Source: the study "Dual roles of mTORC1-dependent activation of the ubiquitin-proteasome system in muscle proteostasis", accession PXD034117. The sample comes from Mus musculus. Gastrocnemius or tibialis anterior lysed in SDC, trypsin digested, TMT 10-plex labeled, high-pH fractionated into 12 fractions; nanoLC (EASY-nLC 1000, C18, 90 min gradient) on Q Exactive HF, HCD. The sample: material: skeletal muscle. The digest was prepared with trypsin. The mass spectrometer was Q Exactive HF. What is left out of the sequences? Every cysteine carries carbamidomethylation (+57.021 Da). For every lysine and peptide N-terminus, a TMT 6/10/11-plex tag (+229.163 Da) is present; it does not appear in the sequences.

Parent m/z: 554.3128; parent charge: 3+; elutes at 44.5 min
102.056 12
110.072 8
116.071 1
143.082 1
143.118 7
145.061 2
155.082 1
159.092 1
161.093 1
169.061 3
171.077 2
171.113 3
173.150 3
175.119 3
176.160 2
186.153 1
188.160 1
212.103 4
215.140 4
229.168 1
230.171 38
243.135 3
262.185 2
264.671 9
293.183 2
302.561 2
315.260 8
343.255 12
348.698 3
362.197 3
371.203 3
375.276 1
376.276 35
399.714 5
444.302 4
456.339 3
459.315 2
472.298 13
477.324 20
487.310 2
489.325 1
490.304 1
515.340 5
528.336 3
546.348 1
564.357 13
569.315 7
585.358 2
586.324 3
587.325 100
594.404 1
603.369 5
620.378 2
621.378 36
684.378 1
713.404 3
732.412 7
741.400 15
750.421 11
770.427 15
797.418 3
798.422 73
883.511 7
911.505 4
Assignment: LEDPGGLEGSTK
ID confidence: 99%
Close rivals: n/a
Molecular formula: C66[13C]8H123N15[15N]2O25
Theoretical neutral mass: 1659.9085 Da
Bonds covered: 11 of 11
Protein: Protein phosphatase 1 regulatory subunit 12B (Ppp1r12b, Q8BG95)
Protein's organism: Mus musculus
Order not shown by the fragments: none
Peak labels: imm E 102.056, int. GL-CO 143.118, int. GS 145.061, int. PG 155.082, int. GL 171.113, int. PGG 212.103, int. LE-CO 215.140, tag ion 230.171, int. LE 243.135, a1 315.260, b1 343.255, y1 376.276, a2 444.302, y2-H2O 459.315, b2 472.298, y2 477.324, y3-H2O 546.348, y3 564.357, b3-H2O 569.315, b3 587.325, y4-H2O 603.369, y4 621.378, b4 684.378, a5 713.404, y5-H2O 732.412, b5 741.400, y5 750.421, a6 770.427, b6 798.422, a7 883.511, b7 911.505